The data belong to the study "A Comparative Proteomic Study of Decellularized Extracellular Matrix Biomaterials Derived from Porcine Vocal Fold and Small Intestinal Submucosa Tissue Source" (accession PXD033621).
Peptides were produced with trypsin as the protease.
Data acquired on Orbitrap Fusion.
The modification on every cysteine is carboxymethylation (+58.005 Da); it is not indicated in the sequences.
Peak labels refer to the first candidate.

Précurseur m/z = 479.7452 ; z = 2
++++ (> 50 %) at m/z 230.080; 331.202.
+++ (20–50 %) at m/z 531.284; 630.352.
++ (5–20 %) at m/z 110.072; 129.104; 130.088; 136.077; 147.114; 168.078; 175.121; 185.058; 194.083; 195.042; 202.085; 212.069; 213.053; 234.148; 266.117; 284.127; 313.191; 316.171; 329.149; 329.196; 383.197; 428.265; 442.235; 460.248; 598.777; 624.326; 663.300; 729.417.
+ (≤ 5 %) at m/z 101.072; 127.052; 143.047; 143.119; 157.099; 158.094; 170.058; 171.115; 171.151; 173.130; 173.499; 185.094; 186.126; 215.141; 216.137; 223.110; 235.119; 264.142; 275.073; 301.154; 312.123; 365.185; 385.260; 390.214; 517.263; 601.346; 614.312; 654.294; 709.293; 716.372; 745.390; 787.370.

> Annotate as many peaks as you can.
147.114 -> y1 +K, 234.148 -> y2 +S, 331.202 -> y3 +P, 460.248 -> y4 +E, 531.284 -> y5 +A, 630.352 -> y6 +V, 729.417 -> y7 +V, 230.080 -> b2 +DN, 329.149 -> b3 +V, 129.104 -> y1-H2O, 130.088 -> y1-NH3, 216.137 -> y2-H2O, 313.191 -> y3-H2O, 442.235 -> y4-H2O, 212.069 -> b2-H2O, 213.053 -> b2-NH3, 312.123 -> b3-NH3, 202.085 -> a2, 301.154 -> a3, 143.119 -> int VA-CO, 157.099 -> int PS-CO, 171.115 -> int VA, 185.094 -> int PS

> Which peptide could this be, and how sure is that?
DNVVAEPSK, confident, 99%

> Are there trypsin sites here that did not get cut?
No missed cleavages.

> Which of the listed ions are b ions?
b2 and b3.

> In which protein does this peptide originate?
IF rod domain-containing protein (A0A8D1IC22), residues 466 to 474 (other genes whose proteins hold it: 8).

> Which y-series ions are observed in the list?
y1, y2, y3, y4, y5, y6 and y7.